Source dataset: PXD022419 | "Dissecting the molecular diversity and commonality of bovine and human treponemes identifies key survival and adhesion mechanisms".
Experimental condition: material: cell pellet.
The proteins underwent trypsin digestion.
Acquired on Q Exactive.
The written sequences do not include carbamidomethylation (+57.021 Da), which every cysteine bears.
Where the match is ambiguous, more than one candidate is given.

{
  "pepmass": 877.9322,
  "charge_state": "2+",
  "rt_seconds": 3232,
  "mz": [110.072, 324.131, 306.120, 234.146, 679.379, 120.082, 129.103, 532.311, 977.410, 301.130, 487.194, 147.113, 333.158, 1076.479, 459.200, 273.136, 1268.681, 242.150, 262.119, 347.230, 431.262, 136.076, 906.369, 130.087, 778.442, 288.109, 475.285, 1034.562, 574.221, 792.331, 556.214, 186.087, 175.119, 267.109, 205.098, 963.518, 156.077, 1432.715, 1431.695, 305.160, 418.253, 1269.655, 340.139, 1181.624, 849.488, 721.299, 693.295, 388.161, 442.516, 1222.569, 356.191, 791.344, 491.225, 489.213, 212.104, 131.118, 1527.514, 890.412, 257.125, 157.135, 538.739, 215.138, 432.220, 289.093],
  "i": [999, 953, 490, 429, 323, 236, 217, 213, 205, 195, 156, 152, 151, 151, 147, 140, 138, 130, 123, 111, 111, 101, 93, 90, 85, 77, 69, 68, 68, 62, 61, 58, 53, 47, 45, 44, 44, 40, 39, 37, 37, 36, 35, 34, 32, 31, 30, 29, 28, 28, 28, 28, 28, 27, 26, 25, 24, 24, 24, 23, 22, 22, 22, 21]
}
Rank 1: GEHYSFANAVFGGAISK [99%]
Formula: C80H115N21O24; Theoretical neutral mass: 1753.8424 Da; Bond coverage: 13 of 16; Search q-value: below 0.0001; Measured neutral mass: 1753.850 Da
Labelled peaks: 147.113 -> y1; 234.146 -> y2; 347.230 -> y3; 475.285 -> y5; 532.311 -> y6; 679.379 -> y7; 778.442 -> y8; 849.488 -> y9; 963.518 -> y10; 1034.562 -> y11; 1181.624 -> y12; 1268.681 -> y13; 324.131 -> b3; 487.194 -> b4; 574.221 -> b5; 721.299 -> b6; 792.331 -> b7; 906.369 -> b8; 977.410 -> b9; 489.213 -> b9^2; 1076.479 -> b10; 538.739 -> b10^2; 129.103 -> y1-H2O; 130.087 -> y1-NH3; 306.120 -> b3-H2O; 556.214 -> b5-H2O; 459.200 -> a4; 693.295 -> a6; 186.087 -> int AN; 205.098 -> int FG; 242.150 -> int GAI; 257.125 -> int ANA; 262.119 -> int FGG; 267.109 -> int EH; 273.136 -> int HY-CO; 301.130 -> int HY; 333.158 -> int FAN; 356.191 -> int ANAV; 388.161 -> int HYS; 110.072 -> Imm-H; 120.082 -> Imm-F; 136.076 -> Imm-Y